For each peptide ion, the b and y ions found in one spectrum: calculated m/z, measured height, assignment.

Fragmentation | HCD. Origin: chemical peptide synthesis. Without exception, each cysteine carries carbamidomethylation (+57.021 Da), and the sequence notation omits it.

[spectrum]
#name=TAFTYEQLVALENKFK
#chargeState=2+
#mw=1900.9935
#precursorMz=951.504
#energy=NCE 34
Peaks
147.11 = 933 (y1) / 173.09 = 6958 (b2) / 294.18 = 2810 (y2) / 320.16 = 4861 (b3) / 421.21 = 2290 (b4) / 422.28 = 2157 (y3) / 536.32 = 5010 (y4) / 584.27 = 570 (b5) /
659.87 = 186 (y11^2+) / 665.36 = 4263 (y5) / 713.31 = 904 (b6) / 741.40 = 359 (y12^2+) / 778.45 = 4421 (y6) / 791.93 = 374 (y13^2+) / 841.37 = 620 (b7) / 849.48 = 10000 (y7) /
865.46 = 637 (y14^2+) / 948.55 = 7363 (y8) / 954.46 = 851 (b8) / 1053.53 = 322 (b9) / 1061.64 = 4792 (y9) / 1189.69 = 3425 (y10) / 1318.74 = 3894 (y11) / 1481.80 = 2717 (y12) /
1582.85 = 1389 (y13)

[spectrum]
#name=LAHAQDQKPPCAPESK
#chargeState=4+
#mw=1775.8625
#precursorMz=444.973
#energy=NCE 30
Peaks
147.11 = 1809 (y1) / 230.62 = 3582 (y4^2+) / 234.14 = 5845 (y2) / 318.66 = 862 (b6^2+) / 322.19 = 1610 (b3) / 330.51 = 673 (b9^3+) / 362.86 = 1750 (b10^3+) / 363.19 = 1350 (y3) /
393.22 = 978 (b4) / 443.21 = 3884 (y8^2+) / 460.24 = 10000 (y4) / 495.26 = 1887 (b9^2+) / 507.26 = 1221 (y9^2+) / 531.28 = 2296 (y5) / 531.59 = 891 (y14^3+) / 543.79 = 2162 (b10^2+) /
555.27 = 4099 (y15^3+) / 571.29 = 674 (y10^2+) / 623.80 = 3477 (b11^2+) / 628.80 = 897 (y11^2+) / 636.31 = 1471 (b6) / 659.32 = 964 (b12^2+) / 691.31 = 862 (y6) / 728.35 = 1401 (y13^2+) /
764.37 = 1205 (b7) / 788.36 = 1443 (y7) / 885.41 = 3418 (y8) / 892.46 = 1159 (b8)

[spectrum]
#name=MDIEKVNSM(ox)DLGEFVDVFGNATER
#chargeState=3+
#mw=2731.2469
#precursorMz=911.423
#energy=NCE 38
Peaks
175.12 = 6118 (y1) / 247.07 = 5405 (b2) / 304.16 = 956 (y2) / 360.16 = 2321 (b3) / 405.21 = 1143 (y3) / 476.25 = 1241 (y4) / 489.20 = 1821 (b4) / 590.29 = 2416 (y5) /
617.30 = 576 (b5) / 647.31 = 8799 (y6) / 716.36 = 2390 (b6) / 794.38 = 10000 (y7) / 830.41 = 1235 (b7) / 893.45 = 6226 (y8) / 917.44 = 718 (b8) / 1008.47 = 9810 (y9) /
1107.54 = 3730 (y10) / 1179.50 = 1490 (b10) / 1254.61 = 1794 (y11) / 1383.65 = 668 (y12) / 1440.68 = 1957 (y13) / 1478.65 = 608 (b13)

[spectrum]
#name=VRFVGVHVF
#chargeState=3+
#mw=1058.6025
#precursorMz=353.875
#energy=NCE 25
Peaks
166.09 = 10000 (y1) / 256.18 = 3665 (b2) / 398.23 = 553 (b7^2+) / 402.21 = 1855 (y3) / 403.25 = 5762 (b3) / 480.77 = 533 (y8^2+) / 501.28 = 467 (y4) / 558.30 = 4407 (y5) /
658.40 = 787 (b6)

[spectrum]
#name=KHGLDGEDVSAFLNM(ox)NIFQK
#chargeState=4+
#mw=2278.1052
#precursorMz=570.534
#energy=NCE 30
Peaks
147.11 = 4775 (y1) / 266.16 = 843 (b2) / 268.17 = 252 (y4^2+) / 275.17 = 2483 (y2) / 369.18 = 1724 (b7^2+) / 398.70 = 694 (y6^2+) / 422.24 = 9873 (y3) / 426.70 = 7998 (b8^2+) /
436.27 = 322 (b4) / 455.73 = 1620 (y7^2+) / 476.23 = 4431 (b9^2+) / 495.24 = 333 (b14^3+) / 512.27 = 912 (y8^2+) / 519.75 = 4924 (b10^2+) / 535.32 = 2681 (y4) / 544.26 = 718 (b15^3+) /
551.29 = 1573 (b5) / 555.26 = 10000 (b11^2+) / 585.80 = 682 (y9^2+) / 608.32 = 540 (b6) / 628.80 = 8560 (b12^2+) / 649.37 = 4673 (y5) / 685.34 = 2710 (b13^2+) / 737.36 = 1447 (b7) /
742.36 = 2295 (b14^2+) / 796.40 = 2839 (y6) / 815.88 = 920 (b15^2+) / 852.38 = 4536 (b8) / 872.90 = 855 (b16^2+) / 910.45 = 5386 (y7) / 929.44 = 384 (b17^2+) / 951.45 = 1854 (b9) /
1007.48 = 426 (y18^2+) / 1023.53 = 909 (y8) / 1038.49 = 602 (b10) / 1109.52 = 3547 (b11) / 1256.59 = 1075 (b12)

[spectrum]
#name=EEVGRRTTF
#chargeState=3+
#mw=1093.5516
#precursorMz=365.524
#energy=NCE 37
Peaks
166.09 = 7012 (y1) / 267.13 = 1896 (y2) / 286.15 = 10000 (b5^2+) / 369.21 = 6250 (y6^2+) / 418.74 = 5063 (y7^2+) / 483.26 = 1349 (y8^2+) / 524.28 = 889 (y4)

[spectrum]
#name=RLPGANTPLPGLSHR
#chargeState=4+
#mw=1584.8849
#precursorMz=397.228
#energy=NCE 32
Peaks
156.59 = 376 (y2^2+) / 175.12 = 2151 (y1) / 184.13 = 75 (b3^2+) / 200.11 = 700 (y3^2+) / 212.64 = 24 (b4^2+) / 222.79 = 124 (y6^3+) / 248.16 = 127 (b5^2+) / 256.65 = 213 (y4^2+) /
270.19 = 2629 (b2) / 285.16 = 359 (y5^2+) / 292.84 = 380 (y8^3+) / 305.18 = 115 (b6^2+) / 312.18 = 1165 (y2) / 333.69 = 7915 (y6^2+) / 355.70 = 508 (b7^2+) / 367.25 = 52 (b3) /
390.23 = 460 (y7^2+) / 399.21 = 4038 (y3) / 424.27 = 5522 (b4) / 438.76 = 224 (y8^2+) / 489.28 = 59 (y9^2+) / 495.30 = 3708 (b5) / 512.29 = 1050 (y4) / 569.32 = 4187 (y5) /
609.35 = 4644 (b6) / 666.37 = 10000 (y6) / 710.39 = 257 (b7) / 779.45 = 634 (y7) / 876.51 = 354 (y8)

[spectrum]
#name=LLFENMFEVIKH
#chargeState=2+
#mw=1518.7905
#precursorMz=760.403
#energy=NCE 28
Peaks
156.08 = 7861 (y1) / 227.18 = 6699 (b2) / 284.17 = 2881 (y2) / 374.24 = 1442 (b3) / 397.26 = 1443 (y3) / 496.32 = 1340 (y4) / 503.29 = 536 (b4) / 509.26 = 1042 (y8^2+) /
573.78 = 999 (y9^2+) / 625.37 = 1070 (y5) / 647.32 = 10000 (y10^2+) / 703.86 = 3296 (y11^2+) / 748.37 = 707 (b6) / 772.44 = 2742 (y6) / 903.48 = 1650 (y7) / 1017.52 = 3809 (y8) /
1024.48 = 551 (b8) / 1123.55 = 798 (b9) / 1146.56 = 3486 (y9) / 1236.63 = 677 (b10) / 1293.63 = 4937 (y10)

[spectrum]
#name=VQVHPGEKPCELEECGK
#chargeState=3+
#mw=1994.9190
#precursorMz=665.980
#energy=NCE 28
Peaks
147.11 = 699 (y1) / 204.13 = 426 (y2) / 228.13 = 2421 (b2) / 327.20 = 668 (b3) / 364.16 = 587 (y3) / 464.26 = 1492 (b4) / 493.21 = 283 (y4) / 561.23 = 1121 (y9^2+) /
622.25 = 212 (y5) / 625.28 = 241 (y10^2+) / 718.31 = 392 (y12^2+) / 735.33 = 327 (y6) / 747.38 = 257 (b7) / 752.37 = 187 (b13^2+) / 766.84 = 10000 (y13^2+) / 835.37 = 2124 (y14^2+) /
864.38 = 362 (y7) / 875.47 = 420 (b8) / 884.90 = 2222 (y15^2+) / 1024.41 = 233 (y8) / 1121.46 = 1552 (y9) / 1435.62 = 256 (y12) / 1532.67 = 210 (y13)